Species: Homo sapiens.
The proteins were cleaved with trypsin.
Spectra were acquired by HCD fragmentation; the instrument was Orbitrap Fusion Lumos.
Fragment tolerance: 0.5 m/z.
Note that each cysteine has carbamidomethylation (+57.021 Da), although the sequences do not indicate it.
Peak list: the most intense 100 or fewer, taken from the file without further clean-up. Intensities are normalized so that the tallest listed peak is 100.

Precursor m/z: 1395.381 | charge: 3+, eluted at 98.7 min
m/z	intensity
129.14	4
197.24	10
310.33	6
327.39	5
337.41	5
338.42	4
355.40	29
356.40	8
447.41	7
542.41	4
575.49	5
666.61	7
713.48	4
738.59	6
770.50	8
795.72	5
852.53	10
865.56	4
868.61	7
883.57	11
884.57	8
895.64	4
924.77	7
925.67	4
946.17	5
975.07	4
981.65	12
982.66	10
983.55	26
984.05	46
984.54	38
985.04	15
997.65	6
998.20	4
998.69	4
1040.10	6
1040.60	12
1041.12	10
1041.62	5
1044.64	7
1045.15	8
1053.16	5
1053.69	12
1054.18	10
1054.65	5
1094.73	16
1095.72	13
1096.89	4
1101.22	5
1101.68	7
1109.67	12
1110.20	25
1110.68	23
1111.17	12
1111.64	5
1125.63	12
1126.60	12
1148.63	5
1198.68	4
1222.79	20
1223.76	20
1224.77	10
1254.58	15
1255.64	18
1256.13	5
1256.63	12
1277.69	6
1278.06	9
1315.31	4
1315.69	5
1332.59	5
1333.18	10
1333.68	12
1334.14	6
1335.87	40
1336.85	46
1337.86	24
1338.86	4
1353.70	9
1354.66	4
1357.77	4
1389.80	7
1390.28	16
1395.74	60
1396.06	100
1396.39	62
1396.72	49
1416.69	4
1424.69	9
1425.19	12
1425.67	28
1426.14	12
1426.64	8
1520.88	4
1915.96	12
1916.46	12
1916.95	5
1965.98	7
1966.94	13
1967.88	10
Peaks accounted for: y2 (310.33); y3 (447.41); y4 (575.49); y6 (852.53); y8 (1125.63); y9 (1254.58); y10 (1353.70); y11 (1424.69); y12 2+ (770.50); y16 (1965.98); y16 2+ (983.55); y17 2+ (1040.10); y23 2+ (1332.59); b3 (355.40); b6 (666.61); b7 (795.72); b9 (981.65); b10 (1094.73); b11 (1222.79); b12 (1335.87); b20 2+ (1053.16); b21 2+ (1109.67); y1-H2O (129.14); b3-H2O (337.41); b29-H2O 2+ (1520.88); a3 (327.39); b3 isotope (356.40); b9 isotope (982.66); b10 isotope (1095.72); y10 isotope (1354.66)
Proposed peptide: KIIPTLEEGLQLPSPTATSQLPLESDAVECLNYQHYK picked at isotope +1
Estimated confidence: 45%
Other possibilities: KIIPTLEEGLQLPSPTATSQ(deam)LPLESDAVECLNYQHYK (30%); KIIPTLEEGLQLPSPTATSQLPLESDAVECLN(deam)YQHYK (5%)
Measured neutral mass: 4183.121 Da (M+1 peak)